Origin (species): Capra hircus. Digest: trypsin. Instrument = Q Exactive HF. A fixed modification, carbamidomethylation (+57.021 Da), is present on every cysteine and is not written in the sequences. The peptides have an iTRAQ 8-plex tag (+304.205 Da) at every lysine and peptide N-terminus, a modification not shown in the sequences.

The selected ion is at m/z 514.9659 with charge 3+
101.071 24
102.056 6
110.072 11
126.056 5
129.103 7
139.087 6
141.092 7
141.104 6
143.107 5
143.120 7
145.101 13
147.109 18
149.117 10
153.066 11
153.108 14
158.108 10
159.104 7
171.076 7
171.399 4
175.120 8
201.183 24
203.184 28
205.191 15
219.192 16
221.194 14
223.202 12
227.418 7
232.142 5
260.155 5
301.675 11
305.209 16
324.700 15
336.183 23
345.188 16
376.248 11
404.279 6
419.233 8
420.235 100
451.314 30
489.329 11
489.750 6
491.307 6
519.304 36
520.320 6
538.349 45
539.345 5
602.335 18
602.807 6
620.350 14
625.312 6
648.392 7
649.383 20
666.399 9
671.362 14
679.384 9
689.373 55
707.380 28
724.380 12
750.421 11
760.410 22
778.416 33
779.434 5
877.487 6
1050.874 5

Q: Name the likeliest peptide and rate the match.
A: DVTSAVQSK
P(correct): 99%

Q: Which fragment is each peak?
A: 420.235 is b1, 689.373 is b4-H2O, 538.349 is y2, 519.304 is b2, 778.416 is b5, 451.314 is y1, 707.380 is b4, 101.071 is immonium Q, 760.410 is b5-H2O, 649.383 is y3-NH3, 602.335 is b3-H2O, 305.209 is whole tag, 324.700 is y3-H2O++, 620.350 is b3, 750.421 is a5, 679.384 is a4, 666.399 is y3, 648.392 is y3-H2O, 491.307 is a2, 877.487 is b6